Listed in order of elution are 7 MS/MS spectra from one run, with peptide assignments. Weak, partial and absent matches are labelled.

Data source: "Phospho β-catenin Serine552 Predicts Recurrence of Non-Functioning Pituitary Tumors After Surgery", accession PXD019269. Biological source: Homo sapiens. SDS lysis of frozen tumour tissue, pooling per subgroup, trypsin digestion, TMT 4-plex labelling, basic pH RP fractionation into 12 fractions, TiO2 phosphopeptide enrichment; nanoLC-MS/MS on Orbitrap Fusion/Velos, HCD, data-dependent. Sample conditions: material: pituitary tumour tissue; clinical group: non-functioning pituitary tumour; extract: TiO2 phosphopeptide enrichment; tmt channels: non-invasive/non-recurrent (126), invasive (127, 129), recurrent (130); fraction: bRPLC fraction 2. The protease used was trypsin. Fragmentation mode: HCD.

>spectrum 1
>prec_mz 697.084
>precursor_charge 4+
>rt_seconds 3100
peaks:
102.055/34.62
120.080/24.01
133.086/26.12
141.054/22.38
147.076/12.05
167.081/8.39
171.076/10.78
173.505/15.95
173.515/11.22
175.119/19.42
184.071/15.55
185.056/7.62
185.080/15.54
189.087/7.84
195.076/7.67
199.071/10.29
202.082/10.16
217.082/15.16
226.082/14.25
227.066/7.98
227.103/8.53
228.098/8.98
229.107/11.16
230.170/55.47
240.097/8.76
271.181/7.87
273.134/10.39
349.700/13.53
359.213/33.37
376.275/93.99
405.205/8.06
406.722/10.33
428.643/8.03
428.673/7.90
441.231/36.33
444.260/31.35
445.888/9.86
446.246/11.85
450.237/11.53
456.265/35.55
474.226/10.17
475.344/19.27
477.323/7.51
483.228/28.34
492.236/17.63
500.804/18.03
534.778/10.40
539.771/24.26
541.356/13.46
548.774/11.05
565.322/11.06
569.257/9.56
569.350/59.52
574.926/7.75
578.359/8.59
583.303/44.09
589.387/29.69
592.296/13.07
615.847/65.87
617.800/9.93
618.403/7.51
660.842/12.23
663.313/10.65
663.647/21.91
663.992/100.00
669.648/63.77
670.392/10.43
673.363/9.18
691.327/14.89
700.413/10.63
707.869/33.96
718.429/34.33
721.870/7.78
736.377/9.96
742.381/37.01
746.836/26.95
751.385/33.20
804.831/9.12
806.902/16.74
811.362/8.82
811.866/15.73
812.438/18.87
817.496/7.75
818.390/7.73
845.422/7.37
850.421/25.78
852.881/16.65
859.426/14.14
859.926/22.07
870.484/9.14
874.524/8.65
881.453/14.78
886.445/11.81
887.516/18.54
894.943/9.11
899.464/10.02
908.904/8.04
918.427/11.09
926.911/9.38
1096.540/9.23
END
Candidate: [TMT6plex]-EPLENSASESS[Phospho]DTELPEK[TMT6plex]ER (prob. 0.75); or [TMT6plex]-EPLENSASES[Phospho]SDTELPEK[TMT6plex]ER (prob. 0.20)
Peak identities (first sequence): 102.06 -> imm(E); 175.12 -> y1; 230.17 -> whole tag; 359.21 -> b1; 441.23 -> TELP internal; 444.26 -> y5^2; 456.27 -> b2; 500.80 -> y6^2; 541.36 -> a3; 565.32 -> y7^2; 569.35 -> b3; 615.85 -> y8^2; 673.36 -> y9^2; 707.87 -> y10-H3PO4^2; 751.39 -> y11-H3PO4^2; 812.44 -> b5; 859.43 -> y13-H3PO4^2; 859.93 -> y13-H3PO4^2 13C; 870.48 -> y5-NH3; 881.45 -> b6-H2O; 887.52 -> y5; 894.94 -> y14-H3PO4^2; 899.46 -> b6

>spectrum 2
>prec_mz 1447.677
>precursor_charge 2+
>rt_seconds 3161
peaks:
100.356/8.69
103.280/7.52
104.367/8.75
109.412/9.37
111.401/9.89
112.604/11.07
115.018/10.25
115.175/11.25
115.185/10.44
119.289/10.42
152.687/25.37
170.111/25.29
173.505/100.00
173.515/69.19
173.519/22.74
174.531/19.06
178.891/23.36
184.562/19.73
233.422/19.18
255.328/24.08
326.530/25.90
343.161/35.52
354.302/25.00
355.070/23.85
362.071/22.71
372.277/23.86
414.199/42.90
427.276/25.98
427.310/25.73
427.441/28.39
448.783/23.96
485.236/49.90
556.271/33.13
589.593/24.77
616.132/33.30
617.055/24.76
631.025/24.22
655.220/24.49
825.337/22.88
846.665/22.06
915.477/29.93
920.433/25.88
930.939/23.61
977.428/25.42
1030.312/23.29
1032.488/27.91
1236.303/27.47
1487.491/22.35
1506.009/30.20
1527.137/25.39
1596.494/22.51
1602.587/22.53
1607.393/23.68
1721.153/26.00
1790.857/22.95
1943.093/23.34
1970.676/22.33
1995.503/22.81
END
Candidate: [Acetyl]-AASAAAASAAAASAASGSPGPGEGS[Phospho]AGGEK[TMT6plex]R (prob. 0.35); or [Acetyl]-AASAAAASAAAASAASGS[Phospho]PGPGEGSAGGEK[TMT6plex]R (prob. 0.10); or [Acetyl]-AASAAAAS[Phospho]AAAASAASGSPGPGEGSAGGEK[TMT6plex]R (prob. 0.05)
Peak identities (first sequence): 343.16 -> b4; 414.20 -> b5; 485.24 -> b6; 556.27 -> b7

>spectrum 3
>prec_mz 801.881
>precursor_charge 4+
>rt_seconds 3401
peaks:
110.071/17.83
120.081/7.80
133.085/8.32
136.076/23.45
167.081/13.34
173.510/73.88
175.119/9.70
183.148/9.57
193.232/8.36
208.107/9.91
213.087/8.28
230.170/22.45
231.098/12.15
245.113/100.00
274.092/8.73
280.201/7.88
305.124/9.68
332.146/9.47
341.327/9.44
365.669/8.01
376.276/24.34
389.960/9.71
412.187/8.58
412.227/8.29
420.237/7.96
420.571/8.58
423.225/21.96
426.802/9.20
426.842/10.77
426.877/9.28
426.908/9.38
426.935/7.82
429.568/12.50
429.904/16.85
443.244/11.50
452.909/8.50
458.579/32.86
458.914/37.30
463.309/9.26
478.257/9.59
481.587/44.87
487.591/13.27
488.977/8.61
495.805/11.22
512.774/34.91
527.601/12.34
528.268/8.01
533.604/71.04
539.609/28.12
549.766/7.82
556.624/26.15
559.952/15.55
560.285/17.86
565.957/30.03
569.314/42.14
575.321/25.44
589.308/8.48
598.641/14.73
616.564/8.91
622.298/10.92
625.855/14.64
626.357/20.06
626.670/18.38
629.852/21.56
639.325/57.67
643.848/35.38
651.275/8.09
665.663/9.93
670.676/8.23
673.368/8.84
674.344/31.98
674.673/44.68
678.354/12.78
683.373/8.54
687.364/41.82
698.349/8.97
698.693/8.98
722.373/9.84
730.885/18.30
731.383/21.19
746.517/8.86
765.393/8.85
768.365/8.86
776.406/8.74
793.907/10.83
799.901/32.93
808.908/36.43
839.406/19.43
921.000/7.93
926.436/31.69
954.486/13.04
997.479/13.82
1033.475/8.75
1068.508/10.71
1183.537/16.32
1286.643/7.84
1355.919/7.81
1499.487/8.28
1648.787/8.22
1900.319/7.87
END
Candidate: [TMT6plex]-EK[TMT6plex]TATC[Carbamidomethyl]HSSS[Phospho]SPPIDAASAEPYGFR (prob. 0.50); or [TMT6plex]-EK[TMT6plex]TATC[Carbamidomethyl]HSSSS[Phospho]PPIDAASAEPYGFR (prob. 0.40); or [TMT6plex]-EK[TMT6plex]TATC[Carbamidomethyl]HSS[Phospho]SSPPIDAASAEPYGFR (prob. 0.05)
Peak identities (first sequence): 110.07 -> imm(H); 120.08 -> imm(F); 136.08 -> imm(Y); 175.12 -> y1; 230.17 -> whole tag; 423.23 -> PPID internal; 429.57 -> b7^3; 429.90 -> b7^3 13C; 458.58 -> b8^3; 458.91 -> b8^3 13C; 487.59 -> b9^3; 575.32 -> b6^2; 622.30 -> y5-NH3; 639.33 -> y5; 643.85 -> b7^2; 678.35 -> b8-H2O^2; 687.36 -> b8^2; 722.37 -> b9-NH3^2; 730.89 -> b9^2; 731.38 -> b9^2 13C; 765.39 -> b10-H3PO4^2; 768.37 -> y6; 808.91 -> b11-H3PO4^2; 839.41 -> y7; 926.44 -> y8; 997.48 -> y9; 1068.51 -> y10; 1183.54 -> y11

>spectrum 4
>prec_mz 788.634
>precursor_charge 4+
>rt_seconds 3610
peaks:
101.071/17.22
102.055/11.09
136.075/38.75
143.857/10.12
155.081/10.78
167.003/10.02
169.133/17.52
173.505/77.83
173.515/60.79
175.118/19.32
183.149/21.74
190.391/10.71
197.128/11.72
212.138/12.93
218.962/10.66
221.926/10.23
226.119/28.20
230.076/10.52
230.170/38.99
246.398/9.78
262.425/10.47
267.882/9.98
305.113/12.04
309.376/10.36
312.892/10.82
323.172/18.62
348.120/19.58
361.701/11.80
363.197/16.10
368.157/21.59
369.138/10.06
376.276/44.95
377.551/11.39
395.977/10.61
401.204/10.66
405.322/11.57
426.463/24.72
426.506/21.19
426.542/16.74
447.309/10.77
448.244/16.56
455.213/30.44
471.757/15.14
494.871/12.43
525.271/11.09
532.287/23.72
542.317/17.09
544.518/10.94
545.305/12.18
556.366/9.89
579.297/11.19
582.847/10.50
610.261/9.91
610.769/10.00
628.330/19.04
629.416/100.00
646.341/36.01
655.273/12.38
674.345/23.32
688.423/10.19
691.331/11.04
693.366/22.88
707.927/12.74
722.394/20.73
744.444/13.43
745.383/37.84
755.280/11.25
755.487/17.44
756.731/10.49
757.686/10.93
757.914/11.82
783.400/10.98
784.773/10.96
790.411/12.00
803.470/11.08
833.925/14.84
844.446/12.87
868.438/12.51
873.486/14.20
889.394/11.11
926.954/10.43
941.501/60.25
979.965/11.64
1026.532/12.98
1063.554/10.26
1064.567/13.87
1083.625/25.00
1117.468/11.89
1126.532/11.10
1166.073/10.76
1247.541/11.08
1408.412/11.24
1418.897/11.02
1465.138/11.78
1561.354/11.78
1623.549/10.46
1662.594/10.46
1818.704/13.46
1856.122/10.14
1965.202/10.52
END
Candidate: [TMT6plex]-M[Oxidation]APTPIPTRSPSDSSTAST[Phospho]PVAEQIER (prob. 0.35); or [TMT6plex]-M[Oxidation]APTPIPTRS[Phospho]PSDSSTASTPVAEQIER (prob. 0.20); or [TMT6plex]-M[Oxidation]APTPIPTRSPSDSSTAS[Phospho]TPVAEQIER (prob. 0.15); or [TMT6plex]-M[Oxidation]APTPIPTRSPS[Phospho]DSSTASTPVAEQIER (prob. 0.05)
Peak identities (first sequence): 101.07 -> imm(Q); 102.06 -> imm(E); 175.12 -> y1; 230.17 -> whole tag; 448.24 -> b2; 628.33 -> b4-H2O; 646.34 -> b4; 674.35 -> y5; 691.33 -> y12^2; 745.38 -> y6; 790.41 -> b13-NH3^2; 833.93 -> b14-NH3^2; 844.45 -> y7; 941.50 -> y8

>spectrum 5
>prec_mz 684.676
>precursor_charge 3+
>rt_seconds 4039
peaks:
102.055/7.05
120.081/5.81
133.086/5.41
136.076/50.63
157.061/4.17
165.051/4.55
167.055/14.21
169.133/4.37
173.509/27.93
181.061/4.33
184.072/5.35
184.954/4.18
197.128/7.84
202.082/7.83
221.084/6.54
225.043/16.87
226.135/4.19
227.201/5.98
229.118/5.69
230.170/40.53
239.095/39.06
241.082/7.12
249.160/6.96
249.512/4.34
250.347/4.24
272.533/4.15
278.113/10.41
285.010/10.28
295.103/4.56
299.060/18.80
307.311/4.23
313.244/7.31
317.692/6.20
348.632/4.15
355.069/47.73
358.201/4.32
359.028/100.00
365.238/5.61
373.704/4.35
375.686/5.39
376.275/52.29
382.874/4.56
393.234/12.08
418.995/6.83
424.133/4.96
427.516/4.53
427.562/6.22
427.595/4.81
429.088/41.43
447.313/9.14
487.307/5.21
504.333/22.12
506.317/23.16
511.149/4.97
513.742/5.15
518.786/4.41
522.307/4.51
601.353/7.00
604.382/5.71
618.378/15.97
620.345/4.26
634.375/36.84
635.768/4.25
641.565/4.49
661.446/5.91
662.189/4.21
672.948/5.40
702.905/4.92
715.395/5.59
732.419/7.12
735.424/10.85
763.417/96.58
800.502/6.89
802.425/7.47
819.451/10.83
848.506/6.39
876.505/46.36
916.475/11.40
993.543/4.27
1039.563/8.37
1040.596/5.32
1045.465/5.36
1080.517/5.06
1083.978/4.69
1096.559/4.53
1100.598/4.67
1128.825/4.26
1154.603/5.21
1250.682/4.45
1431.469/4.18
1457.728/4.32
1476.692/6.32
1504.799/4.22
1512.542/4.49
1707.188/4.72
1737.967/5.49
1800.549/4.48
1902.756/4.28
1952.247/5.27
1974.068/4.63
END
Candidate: [TMT6plex]-YLQEIY[Phospho]NSNNQK[TMT6plex] (prob. 0.90); or [TMT6plex]-YLQEIYNS[Phospho]NNQK[TMT6plex] (prob. 0.05)
Calculated mass: 2051.0131 Da
Peak identities (first sequence): 102.06 -> imm(E); 136.08 -> imm(Y); 230.17 -> whole tag; 358.20 -> y4-NH3^2; 365.24 -> a1; 376.28 -> y1; 393.23 -> b1; 487.31 -> y2-NH3; 504.33 -> y2; 506.32 -> b2; 601.35 -> y3-NH3; 618.38 -> y3; 634.38 -> b3; 715.40 -> y4-NH3; 732.42 -> y4; 735.42 -> a4; 763.42 -> b4; 802.43 -> y5-NH3; 819.45 -> y5; 848.51 -> a5; 876.51 -> b5; 916.48 -> y6-NH3

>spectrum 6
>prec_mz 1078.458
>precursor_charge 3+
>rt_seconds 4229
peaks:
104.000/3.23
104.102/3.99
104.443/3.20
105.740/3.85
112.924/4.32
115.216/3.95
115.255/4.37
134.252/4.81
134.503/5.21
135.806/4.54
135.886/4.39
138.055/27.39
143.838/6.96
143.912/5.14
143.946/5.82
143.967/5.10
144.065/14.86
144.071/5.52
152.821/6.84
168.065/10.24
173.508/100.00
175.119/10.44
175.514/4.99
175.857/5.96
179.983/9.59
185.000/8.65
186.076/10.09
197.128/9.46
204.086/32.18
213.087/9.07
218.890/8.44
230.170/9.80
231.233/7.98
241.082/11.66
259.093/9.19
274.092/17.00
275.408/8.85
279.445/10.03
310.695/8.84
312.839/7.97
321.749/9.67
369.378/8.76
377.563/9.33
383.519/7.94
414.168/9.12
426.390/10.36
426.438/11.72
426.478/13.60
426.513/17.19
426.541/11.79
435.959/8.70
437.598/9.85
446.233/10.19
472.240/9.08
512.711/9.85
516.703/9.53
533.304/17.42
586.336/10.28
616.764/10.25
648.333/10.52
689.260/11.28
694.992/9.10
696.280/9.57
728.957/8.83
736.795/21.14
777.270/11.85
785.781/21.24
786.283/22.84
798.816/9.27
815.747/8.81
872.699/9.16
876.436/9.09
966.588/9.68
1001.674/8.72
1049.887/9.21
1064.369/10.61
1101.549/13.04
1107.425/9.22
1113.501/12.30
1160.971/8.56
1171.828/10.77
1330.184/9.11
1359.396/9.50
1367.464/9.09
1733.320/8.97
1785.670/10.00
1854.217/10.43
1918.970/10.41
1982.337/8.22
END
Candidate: [TMT6plex]-AM[Oxidation]DNHS[Phospho]DSEEELAAFC[Carbamidomethyl]PQLDDSTVAR (prob. 0.40); or [TMT6plex]-AM[Oxidation]DNHSDS[Phospho]EEELAAFC[Carbamidomethyl]PQLDDSTVAR (prob. 0.15)
Peak identities (first sequence): 175.12 -> y1; 230.17 -> whole tag; 533.30 -> y5; 648.33 -> y6; 736.80 -> b11-H3PO4^2; 777.27 -> b11-NH3^2; 785.78 -> b11^2; 786.28 -> b11^2 13C; 876.44 -> y8; 1101.55 -> y10

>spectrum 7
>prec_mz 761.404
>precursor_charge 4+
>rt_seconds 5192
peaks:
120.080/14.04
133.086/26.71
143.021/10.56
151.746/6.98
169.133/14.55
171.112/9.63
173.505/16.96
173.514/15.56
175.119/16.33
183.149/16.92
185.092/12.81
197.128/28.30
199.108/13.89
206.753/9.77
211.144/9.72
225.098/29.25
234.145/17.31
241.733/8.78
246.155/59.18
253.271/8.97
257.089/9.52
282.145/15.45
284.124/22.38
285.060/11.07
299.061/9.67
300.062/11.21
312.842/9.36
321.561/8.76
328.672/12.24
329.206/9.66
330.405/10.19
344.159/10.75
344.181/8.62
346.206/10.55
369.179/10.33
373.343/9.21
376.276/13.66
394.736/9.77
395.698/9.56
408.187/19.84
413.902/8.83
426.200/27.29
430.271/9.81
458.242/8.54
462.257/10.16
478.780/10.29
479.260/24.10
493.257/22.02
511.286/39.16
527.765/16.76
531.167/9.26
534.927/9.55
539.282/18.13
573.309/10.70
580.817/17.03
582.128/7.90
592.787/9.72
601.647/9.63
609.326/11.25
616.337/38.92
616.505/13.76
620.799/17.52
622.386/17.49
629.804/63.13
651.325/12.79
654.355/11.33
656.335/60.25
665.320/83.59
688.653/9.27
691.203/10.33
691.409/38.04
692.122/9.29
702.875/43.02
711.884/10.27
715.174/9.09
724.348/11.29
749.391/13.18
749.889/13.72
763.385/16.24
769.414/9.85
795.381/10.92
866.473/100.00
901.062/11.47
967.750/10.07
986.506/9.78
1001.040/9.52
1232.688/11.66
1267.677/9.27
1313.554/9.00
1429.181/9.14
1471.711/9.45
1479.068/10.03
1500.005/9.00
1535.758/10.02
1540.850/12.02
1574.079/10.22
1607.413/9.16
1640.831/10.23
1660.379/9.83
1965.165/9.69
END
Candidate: [TMT6plex]-AALHS[Phospho]PVSEGAPVIPPSSGLPLPTPDAR (prob. 0.99)
Calculated mass: 3041.5790 Da
Peak identities: 169.13 -> PV-CO internal; 171.11 -> GL internal; 175.12 -> y1; 183.15 -> IP-CO internal; 185.09 -> PS internal; 197.13 -> PV internal; 199.11 -> PT internal; 211.14 -> IP internal; 246.16 -> y2; 282.15 -> PPS internal; 284.12 -> PDA internal; 328.67 -> y6^2; 344.16 -> y3-NH3; 346.21 -> b5-H3PO4^2; 369.18 -> PPSS internal; 394.74 -> b6-H3PO4^2; 426.20 -> PPSSG internal; 458.24 -> y4; 493.26 -> b7^2; 527.77 -> b8-H2O^2; 539.28 -> PPSSGL internal; 580.82 -> b10-H3PO4^2; 616.34 -> b11-H3PO4^2; 620.80 -> b10-H2O^2; 622.39 -> b4; 629.80 -> b10^2; 654.36 -> y13^2; 656.34 -> y6; 665.32 -> b11^2; 691.41 -> b5-H3PO4; 702.88 -> y14^2; 763.39 -> b13^2; 769.41 -> y7; 866.47 -> y8; 1540.85 -> b14-H3PO4